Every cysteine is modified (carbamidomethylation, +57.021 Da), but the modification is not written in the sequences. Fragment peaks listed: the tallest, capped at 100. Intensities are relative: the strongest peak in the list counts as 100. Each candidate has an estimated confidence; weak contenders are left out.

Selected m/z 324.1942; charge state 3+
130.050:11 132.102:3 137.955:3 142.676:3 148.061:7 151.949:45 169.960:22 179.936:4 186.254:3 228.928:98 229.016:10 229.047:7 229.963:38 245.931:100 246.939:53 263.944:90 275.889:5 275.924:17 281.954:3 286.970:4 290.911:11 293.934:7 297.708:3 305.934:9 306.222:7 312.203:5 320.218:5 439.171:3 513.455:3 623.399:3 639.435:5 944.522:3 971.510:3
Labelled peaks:
148.061	y1
639.435	b5
320.218	b5(2+)
130.050	y1-H2O
Plausible peptides:
1) KRIQLPSE: moderate
Measured neutral mass: 969.561 Da

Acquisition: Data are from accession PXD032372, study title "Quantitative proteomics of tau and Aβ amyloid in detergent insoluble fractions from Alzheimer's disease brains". Sample: Homo sapiens. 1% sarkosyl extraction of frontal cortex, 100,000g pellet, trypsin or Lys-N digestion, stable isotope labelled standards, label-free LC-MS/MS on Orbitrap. Sample details: material: frontal cortex; clinical group: Alzheimer's disease. Protease for the digest: Lys-N. Peptides were fragmented with HCD and the spectra were recorded on Orbitrap Eclipse.